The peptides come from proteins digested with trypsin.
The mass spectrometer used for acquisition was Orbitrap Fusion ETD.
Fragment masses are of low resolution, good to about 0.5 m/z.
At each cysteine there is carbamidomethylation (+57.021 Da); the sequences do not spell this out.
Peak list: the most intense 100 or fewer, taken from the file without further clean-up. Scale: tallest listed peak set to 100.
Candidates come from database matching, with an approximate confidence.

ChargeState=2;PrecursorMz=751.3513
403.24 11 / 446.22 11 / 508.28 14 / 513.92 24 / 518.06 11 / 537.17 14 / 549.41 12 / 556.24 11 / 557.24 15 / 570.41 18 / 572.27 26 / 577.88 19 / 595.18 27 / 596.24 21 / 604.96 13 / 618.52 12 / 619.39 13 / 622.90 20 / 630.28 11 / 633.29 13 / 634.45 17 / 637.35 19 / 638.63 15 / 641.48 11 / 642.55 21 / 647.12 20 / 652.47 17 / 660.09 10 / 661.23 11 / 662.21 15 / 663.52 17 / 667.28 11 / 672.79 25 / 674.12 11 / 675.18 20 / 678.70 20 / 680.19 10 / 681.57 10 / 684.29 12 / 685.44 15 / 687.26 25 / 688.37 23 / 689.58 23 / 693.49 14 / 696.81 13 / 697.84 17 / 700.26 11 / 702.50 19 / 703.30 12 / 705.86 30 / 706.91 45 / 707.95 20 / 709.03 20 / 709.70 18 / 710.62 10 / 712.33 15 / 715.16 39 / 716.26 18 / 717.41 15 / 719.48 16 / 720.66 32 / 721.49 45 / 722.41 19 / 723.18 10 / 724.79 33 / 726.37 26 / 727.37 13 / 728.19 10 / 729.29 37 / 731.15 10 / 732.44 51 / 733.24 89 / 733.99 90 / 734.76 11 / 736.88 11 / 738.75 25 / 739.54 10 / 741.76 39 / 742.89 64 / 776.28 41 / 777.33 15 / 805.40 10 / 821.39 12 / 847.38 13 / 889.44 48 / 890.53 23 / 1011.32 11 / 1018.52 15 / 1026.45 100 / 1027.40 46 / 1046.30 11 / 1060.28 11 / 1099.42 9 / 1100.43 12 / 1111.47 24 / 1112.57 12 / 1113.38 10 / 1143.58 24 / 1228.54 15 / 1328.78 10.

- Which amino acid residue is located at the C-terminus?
  R = arginine.

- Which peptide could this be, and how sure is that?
  SMEKHIEEDEVR [0.99]

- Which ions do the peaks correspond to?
  403.24 y3, 513.92 y8^2, 518.06 y4, 595.18 b5-H2O, 647.12 y5, 726.37 b6, 727.37 b6 isotope, 776.28 y6, 777.33 y6 isotope, 889.44 y7, 890.53 y7 isotope, 1026.45 y8, 1027.40 y8 isotope, 1099.42 b9, 1228.54 b10